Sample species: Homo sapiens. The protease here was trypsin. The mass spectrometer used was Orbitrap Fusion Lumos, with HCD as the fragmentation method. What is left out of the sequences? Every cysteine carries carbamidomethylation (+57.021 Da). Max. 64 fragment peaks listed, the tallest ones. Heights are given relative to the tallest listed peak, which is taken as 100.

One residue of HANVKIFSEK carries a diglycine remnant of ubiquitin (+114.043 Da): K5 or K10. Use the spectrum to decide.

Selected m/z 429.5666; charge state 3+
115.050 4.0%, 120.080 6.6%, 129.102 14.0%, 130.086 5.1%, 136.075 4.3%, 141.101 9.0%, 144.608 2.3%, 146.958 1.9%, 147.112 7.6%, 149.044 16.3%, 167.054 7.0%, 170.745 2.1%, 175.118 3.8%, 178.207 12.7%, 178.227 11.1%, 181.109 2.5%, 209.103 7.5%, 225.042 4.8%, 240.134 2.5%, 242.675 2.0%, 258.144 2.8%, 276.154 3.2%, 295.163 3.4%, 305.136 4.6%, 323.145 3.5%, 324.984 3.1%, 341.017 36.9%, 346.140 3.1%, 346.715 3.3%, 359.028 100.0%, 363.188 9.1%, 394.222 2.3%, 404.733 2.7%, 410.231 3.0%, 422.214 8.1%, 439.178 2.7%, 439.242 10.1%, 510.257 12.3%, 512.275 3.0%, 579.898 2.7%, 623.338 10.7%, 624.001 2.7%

K5 fits y(3) at 363.188, y(4) at 510.257 and y(5) at 623.338; the alternative, K10, fails to. The modification is located at K5, i.e. HANVK[+114.0429]IFSEK.

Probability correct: 0.99
Annotation: 147.112 (y(1)) | 276.154 (y(2)) | 363.188 (y(3)) | 510.257 (y(4)) | 623.338 (y(5)) | 209.103 (b(2)) | 323.145 (b(3)) | 422.214 (b(4)) | 129.102 (y(1)-H2O) | 130.086 (y(1)-NH3) | 258.144 (y(2)-H2O) | 305.136 (b(3)-H2O) | 181.109 (a(2)) | 394.222 (a(4)) | 120.080 (imm(F))